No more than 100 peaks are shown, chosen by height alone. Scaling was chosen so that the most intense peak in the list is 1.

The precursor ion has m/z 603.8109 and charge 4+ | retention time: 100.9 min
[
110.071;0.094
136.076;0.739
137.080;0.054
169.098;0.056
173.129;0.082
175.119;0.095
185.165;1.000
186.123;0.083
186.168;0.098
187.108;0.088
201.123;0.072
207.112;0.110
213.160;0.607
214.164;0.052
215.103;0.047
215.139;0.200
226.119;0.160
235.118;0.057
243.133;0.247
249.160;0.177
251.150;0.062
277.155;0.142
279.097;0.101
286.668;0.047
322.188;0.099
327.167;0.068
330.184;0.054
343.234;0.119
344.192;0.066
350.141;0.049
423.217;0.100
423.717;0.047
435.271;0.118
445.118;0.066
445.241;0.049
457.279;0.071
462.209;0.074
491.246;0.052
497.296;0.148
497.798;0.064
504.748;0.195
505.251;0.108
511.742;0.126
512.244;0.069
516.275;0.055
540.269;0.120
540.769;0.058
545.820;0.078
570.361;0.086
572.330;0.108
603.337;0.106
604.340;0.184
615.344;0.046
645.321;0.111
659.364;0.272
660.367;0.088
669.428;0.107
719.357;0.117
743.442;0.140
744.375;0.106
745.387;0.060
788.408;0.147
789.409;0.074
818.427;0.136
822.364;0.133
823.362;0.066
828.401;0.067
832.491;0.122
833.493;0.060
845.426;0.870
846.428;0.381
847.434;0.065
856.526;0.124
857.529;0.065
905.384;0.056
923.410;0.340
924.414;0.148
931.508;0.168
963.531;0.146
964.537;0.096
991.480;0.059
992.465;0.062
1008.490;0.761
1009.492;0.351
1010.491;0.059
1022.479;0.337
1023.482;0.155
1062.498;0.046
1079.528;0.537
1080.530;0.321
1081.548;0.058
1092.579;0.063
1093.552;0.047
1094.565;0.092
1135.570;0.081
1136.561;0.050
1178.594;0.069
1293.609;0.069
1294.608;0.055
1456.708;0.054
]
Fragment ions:
mz,ion
110.071,H immonium
136.076,Y immonium
137.080,Y immonium isotope
173.129,int(VT-CO)
175.119,y1+
185.165,a2+
186.168,a2+ isotope
187.108,int(DV-CO)
201.123,int(VT)
213.160,b2+
214.164,b2+ isotope
215.103,int(DV)
251.150,int(HL)
279.097,int(YD)
286.668,y4++
322.188,y2+
330.184,y5++
344.192,int(TGK(+57.02))
423.217,y7++
423.717,y7++ isotope
435.271,y3+
445.241,int(TGK(+57.02)T)
504.748,y8++
505.251,y8++ isotope
540.269,y9++
540.769,y9++ isotope
572.330,y4+
659.364,y5+
660.367,y5+ isotope
788.408,y6+
789.409,y6+ isotope
828.401,y7-NH3+
845.426,y7+
846.428,y7+ isotope
847.434,y7+ 2nd isotope
1008.490,y8+
1009.492,y8+ isotope
1010.491,y8+ 2nd isotope
1062.498,y9-NH3+
1079.528,y9+
1080.530,y9+ isotope
1081.548,y9+ 2nd isotope
1178.594,y10+
Putative IDs:
#1 VLVTGK(+57.02)TAEYDVAYGESHLFR (prob. 0.70)
Observed mass: 2411.214 Da

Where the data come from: The sample analysed here came from Homo sapiens. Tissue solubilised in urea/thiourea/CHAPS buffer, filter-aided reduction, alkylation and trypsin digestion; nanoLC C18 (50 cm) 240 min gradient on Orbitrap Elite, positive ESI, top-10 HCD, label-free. Experimental condition: material: umbilical artery; treatment: decellularized (CHAPS then SDS detergent). Digestion protease: trypsin. The fragmentation method was HCD.